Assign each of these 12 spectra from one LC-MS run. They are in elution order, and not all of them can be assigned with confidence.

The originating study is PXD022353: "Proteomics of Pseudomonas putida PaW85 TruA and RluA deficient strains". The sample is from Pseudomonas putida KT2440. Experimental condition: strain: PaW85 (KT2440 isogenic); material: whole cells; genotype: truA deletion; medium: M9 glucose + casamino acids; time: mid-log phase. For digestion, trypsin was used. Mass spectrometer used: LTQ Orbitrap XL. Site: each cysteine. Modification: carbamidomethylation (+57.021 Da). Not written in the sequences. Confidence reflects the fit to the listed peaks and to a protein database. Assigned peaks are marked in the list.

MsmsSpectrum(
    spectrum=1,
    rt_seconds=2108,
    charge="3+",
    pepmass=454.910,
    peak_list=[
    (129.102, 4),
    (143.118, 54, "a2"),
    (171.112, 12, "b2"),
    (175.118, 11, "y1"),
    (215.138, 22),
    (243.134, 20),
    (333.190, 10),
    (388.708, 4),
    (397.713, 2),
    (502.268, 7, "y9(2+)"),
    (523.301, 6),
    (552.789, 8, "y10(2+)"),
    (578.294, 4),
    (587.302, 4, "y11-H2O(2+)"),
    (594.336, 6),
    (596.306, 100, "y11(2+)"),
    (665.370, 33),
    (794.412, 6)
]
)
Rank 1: AVSTASRGEQISR isolated at M+1
Posterior probability: 0.90
Calculated monoisotopic mass: 1360.7059 Da
Matched intensity: 62%
Cleavages seen: 4 of 12
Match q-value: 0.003
Protein: Aerotaxis receptor (PP_4521, Q88EE4)
Precursor neutral mass: 1361.708 Da (M+1 peak)
Stretches of unproven order: A1-V2, A5-S12

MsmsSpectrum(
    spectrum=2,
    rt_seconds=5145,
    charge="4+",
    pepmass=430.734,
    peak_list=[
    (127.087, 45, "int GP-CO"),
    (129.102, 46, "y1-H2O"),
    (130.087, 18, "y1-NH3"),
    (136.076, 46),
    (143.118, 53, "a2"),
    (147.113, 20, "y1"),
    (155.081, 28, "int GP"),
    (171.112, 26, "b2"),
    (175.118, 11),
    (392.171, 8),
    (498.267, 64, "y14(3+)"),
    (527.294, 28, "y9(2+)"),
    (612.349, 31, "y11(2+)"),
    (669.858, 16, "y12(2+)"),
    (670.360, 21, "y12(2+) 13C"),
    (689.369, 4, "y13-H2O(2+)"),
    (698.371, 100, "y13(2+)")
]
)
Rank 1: VAGPGN(deam)GISHIRDGQLK
Posterior probability: 0.90
Calculated monoisotopic mass: 1718.9064 Da
Matched intensity: 88%
Cleavages seen: 7 of 16
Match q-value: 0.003
Protein: Protein tas (tas, Q88N98)
Precursor neutral mass: 1718.907 Da
Stretches of unproven order: V1-A2, G7-I8, S9-L16

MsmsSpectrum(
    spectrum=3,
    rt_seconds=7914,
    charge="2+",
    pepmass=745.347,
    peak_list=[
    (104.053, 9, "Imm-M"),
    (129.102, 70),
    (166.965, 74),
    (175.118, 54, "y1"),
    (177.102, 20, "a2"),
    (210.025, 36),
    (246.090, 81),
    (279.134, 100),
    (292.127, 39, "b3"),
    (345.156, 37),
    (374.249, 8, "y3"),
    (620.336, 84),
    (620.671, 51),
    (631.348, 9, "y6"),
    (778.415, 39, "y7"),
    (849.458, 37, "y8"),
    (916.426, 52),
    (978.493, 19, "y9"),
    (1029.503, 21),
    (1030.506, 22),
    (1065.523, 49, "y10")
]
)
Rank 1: GFSMSEAFAADAKR isolated at M+2
Posterior probability: 0.90
Calculated monoisotopic mass: 1486.6875 Da
Matched intensity: 31%
Cleavages seen: 8 of 13
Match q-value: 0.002
Protein: Glucose-6-phosphate isomerase 1 (pgi1, Q88LW9)
Precursor neutral mass: 1488.679 Da (M+2 peak)
Stretches of unproven order: G1-S3, A9-D11, A12-K13

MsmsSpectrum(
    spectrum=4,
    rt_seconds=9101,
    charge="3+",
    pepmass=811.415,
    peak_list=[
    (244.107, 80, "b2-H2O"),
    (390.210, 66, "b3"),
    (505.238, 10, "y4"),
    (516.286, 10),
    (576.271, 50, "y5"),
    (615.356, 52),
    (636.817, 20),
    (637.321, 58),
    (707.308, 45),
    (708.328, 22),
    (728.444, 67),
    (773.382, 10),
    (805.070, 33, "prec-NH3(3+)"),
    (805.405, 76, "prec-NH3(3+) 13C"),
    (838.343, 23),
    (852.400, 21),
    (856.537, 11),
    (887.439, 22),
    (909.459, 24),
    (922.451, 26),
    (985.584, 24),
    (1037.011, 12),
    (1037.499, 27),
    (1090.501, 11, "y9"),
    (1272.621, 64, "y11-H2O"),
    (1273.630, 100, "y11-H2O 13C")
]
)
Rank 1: NFKVNPAIQQTVTFEHADGWK isolated at M+2
Posterior probability: 0.50
Other possibilities: none of these [0.50]
Precursor neutral mass: 2431.223 Da (M+2 peak)

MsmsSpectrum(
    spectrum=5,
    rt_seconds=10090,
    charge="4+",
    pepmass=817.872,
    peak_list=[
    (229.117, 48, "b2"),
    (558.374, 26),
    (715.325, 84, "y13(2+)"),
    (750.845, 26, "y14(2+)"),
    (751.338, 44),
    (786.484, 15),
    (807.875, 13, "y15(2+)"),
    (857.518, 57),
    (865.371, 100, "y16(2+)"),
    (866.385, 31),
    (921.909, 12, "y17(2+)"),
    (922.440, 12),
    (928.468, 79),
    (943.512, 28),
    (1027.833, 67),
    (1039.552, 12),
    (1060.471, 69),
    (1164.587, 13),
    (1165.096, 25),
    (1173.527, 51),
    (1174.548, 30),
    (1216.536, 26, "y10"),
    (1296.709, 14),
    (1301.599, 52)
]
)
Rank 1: VEFGLN(deam)GGATNTDFIDNAGGVDCSDHEVNIK isolated at M+2
Posterior probability: 0.40
Other possibilities: VEFGLNGGATNTDFIDNAGGVDCSDHEVNIK isolated at M+3 [0.10]; VEFGLNGGATN(deam)TDFIDNAGGVDCSDHEVNIK isolated at M+2 [0.10]; none of these [0.40]
The extra dalton could be deamidation or an isotope peak.
Precursor neutral mass: 3267.459 Da (M+2 peak)

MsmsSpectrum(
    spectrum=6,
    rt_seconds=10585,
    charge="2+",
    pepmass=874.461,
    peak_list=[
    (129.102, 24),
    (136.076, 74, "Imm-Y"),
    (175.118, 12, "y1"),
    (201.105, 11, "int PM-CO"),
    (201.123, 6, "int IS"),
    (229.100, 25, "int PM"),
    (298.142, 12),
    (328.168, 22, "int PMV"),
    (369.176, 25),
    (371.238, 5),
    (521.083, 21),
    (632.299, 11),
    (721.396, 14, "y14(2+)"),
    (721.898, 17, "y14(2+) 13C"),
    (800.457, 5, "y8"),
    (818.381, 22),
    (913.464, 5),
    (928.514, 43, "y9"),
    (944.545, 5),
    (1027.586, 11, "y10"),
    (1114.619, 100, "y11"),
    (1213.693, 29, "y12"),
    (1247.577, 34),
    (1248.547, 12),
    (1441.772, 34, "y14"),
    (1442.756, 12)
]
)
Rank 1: AAYPMVSVQAISLSGPR isolated at M+1
Posterior probability: 0.90
Calculated monoisotopic mass: 1745.9134 Da
Matched intensity: 68%
Cleavages seen: 7 of 16
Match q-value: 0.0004
Protein: SCP domain-containing protein (PP_3563, Q88H02)
Precursor neutral mass: 1746.907 Da (M+1 peak)
Stretches of unproven order: A1-Y3, P4-M5, A10-P16

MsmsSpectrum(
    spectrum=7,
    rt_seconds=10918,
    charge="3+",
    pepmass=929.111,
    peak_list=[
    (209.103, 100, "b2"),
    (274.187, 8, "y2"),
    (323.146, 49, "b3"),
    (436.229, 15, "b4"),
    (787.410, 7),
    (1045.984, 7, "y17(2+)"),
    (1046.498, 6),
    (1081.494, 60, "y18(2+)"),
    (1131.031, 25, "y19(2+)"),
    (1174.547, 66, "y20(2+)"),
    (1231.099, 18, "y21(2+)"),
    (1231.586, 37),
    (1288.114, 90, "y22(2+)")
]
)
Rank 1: AHNLSVAQLMMANECAWRPEAEVR isolated at M+2
Posterior probability: 0.90
Calculated monoisotopic mass: 2782.3102 Da
Matched intensity: 90%
Cleavages seen: 7 of 23
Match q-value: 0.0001
Protein: L-serine dehydratase (tdcG-III, Q88I57)
Precursor neutral mass: 2784.311 Da (M+2 peak)
Stretches of unproven order: A1-H2, Q8-E22, V23-R24

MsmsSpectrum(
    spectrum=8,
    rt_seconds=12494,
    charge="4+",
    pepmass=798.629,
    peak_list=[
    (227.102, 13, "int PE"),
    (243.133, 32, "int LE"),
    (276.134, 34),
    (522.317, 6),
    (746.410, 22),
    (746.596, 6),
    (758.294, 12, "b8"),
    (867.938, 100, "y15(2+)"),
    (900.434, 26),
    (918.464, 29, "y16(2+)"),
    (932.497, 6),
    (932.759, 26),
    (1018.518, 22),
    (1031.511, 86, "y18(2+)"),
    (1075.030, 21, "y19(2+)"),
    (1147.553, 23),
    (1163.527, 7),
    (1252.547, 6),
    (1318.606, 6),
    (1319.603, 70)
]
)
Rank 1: AEDAADNAPSVSPETPVGDALELLDEHDRR isolated at M+2
Posterior probability: 0.60
Other possibilities: none of these [0.40]
Precursor neutral mass: 3190.487 Da (M+2 peak)

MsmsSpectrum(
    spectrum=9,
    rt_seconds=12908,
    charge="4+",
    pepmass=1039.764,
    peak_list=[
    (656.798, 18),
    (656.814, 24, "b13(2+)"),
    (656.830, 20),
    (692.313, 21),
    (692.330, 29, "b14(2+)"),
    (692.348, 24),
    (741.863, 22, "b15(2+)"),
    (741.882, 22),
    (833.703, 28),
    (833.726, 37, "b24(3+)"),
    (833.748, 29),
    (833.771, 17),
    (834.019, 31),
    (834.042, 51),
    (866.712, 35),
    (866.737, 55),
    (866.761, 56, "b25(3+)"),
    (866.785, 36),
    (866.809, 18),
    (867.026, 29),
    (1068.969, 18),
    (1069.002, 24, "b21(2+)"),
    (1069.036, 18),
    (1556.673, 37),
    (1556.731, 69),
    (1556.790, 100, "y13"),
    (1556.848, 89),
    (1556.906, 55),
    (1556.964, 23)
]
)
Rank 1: KGAGLDGDAVQYHAVSYEGFAPHQVPLIVECLTDNINR isolated at M+2
Posterior probability: 0.35
Other possibilities: none of these [0.65]
Precursor neutral mass: 4155.027 Da (M+2 peak)

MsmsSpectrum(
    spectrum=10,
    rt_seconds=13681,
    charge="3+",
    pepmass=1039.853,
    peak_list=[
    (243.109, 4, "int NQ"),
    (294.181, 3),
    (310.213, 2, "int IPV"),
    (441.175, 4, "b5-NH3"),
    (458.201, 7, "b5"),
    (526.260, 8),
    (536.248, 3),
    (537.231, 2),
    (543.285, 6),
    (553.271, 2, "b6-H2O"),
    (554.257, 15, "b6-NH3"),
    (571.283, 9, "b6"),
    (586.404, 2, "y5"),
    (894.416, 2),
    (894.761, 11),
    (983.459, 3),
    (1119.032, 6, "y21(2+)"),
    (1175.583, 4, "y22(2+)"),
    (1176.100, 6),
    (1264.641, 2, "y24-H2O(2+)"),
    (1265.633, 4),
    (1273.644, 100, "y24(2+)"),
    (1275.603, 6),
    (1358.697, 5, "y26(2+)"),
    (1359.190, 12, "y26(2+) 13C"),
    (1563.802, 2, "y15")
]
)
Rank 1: ASNQGIPVILDDQSDAGQAYSDAVDRLLGK isolated at M+1
Posterior probability: 0.60
Other possibilities: none of these [0.40]
Precursor neutral mass: 3116.537 Da (M+1 peak)

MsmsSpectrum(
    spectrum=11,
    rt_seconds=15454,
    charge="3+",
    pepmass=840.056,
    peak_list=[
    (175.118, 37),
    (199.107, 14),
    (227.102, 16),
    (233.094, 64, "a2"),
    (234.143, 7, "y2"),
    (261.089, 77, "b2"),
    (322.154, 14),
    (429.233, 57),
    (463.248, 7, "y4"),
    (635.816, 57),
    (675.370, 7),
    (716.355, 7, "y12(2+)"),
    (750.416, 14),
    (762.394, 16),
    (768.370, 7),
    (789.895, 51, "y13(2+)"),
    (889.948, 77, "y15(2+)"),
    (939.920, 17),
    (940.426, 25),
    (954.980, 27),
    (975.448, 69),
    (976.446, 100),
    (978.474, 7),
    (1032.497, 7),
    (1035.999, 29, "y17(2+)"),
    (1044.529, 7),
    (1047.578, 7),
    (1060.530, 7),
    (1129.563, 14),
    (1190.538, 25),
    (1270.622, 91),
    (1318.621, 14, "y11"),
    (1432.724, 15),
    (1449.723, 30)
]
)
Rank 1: MEWYESLFLQMCSHVLTQSK isolated at M+1
Posterior probability: 0.90
Calculated monoisotopic mass: 2516.1538 Da
Matched intensity: 33%
Cleavages seen: 8 of 19
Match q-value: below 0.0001
Protein: Uncharacterized protein (PP_5477, A0A140FW30)
Precursor neutral mass: 2517.146 Da (M+1 peak)
Stretches of unproven order: M1-E2, Y4-E5, S6-L7, Q10-L16, T17-Q18, S19-K20

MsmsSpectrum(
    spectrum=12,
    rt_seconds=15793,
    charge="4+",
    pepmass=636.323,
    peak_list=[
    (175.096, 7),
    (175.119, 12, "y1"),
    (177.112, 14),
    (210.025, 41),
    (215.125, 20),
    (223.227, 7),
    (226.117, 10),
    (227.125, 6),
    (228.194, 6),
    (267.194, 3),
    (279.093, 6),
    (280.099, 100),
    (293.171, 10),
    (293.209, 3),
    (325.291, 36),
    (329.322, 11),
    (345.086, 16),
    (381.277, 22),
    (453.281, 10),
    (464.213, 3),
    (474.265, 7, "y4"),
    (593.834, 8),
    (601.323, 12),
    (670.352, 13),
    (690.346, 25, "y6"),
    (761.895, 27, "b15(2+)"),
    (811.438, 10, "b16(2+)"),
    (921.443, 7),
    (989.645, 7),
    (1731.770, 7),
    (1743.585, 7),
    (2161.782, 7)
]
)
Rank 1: GAKGTLELNVHSSVEVTEESGELR isolated at M+1
Posterior probability: 0.60
Other possibilities: none of these [0.40]
Precursor neutral mass: 2541.263 Da (M+1 peak)